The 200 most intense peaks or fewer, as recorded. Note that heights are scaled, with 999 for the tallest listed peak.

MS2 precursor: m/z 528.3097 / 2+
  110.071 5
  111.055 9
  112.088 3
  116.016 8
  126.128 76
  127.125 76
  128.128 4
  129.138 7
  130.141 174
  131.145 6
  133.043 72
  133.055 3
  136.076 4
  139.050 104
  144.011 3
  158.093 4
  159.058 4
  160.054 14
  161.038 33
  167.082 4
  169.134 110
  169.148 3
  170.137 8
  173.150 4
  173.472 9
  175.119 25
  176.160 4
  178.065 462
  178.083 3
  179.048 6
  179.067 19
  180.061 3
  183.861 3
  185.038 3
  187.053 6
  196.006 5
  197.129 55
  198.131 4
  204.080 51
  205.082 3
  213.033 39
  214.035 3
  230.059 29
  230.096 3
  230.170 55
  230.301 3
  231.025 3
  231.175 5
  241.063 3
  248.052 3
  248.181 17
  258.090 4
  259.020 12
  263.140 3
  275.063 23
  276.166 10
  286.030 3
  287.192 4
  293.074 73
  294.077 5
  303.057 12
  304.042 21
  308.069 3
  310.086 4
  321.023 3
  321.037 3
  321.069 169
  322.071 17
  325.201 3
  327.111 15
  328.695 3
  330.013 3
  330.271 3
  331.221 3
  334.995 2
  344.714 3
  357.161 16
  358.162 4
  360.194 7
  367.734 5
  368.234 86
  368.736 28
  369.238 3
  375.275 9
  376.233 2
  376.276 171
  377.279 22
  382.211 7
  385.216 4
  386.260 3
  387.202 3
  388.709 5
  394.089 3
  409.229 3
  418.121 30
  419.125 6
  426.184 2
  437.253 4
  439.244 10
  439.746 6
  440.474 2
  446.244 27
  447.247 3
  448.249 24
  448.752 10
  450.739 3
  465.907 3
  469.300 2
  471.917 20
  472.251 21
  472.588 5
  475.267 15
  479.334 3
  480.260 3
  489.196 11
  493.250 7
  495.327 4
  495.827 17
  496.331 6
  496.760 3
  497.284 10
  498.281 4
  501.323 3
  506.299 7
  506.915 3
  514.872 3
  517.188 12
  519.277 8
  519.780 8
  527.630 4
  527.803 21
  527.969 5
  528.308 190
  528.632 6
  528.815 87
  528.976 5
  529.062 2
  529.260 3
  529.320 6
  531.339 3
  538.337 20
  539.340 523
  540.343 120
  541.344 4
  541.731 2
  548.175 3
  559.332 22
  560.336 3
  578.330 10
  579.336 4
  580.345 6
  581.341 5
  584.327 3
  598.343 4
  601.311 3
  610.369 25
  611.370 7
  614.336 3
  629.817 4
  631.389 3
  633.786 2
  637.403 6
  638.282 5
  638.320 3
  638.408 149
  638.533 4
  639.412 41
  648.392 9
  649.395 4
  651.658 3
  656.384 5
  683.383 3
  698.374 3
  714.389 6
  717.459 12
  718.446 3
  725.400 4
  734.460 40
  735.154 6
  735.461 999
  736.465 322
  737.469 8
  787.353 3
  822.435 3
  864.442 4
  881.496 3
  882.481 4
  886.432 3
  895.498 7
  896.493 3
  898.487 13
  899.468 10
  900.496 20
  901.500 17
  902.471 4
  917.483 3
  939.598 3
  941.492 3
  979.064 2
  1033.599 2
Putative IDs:
- (+229.16)-TDLPPQR, 0.85
Molecular formula: C43[13C]4H79N12[15N]O14
Calculated mass: 1054.5974 Da
Precursor mass error: +7.0 ppm
Cleavages seen: 5 of 6
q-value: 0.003
Measured neutral mass: 1054.605 Da
Assigned peaks: 528.31 = parent^2 | 130.14 = reporter ion | 528.82 = parent^2 isotope | 127.13 = reporter ion | 126.13 = reporter ion | 230.17 = intact tag | 446.24 = b_2 | 610.37 = y_5 | 175.12 = y_1 | 559.33 = b_3 | 497.28 = y_4 | 611.37 = y_5 isotope | 129.14 = reporter ion | 131.15 = reporter ion | 656.38 = b_4 | 231.18 = intact tag isotope | 128.13 = reporter ion | 158.09 = y_1-17 | 725.40 = y_6 | 881.50 = b_6 | 560.34 = b_3 isotope | 531.34 = a_3 | 447.25 = b_2 isotope | 112.09 = immonium R-17 | 480.26 = y_4-17 | 331.22 = b_1

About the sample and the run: Taxon: Chlamydomonas reinhardtii. Conditions of this sample: material: extracellular vesicles from culture medium. The enzyme used for digestion was trypsin. Spectra were recorded on Orbitrap Fusion using HCD fragmentation.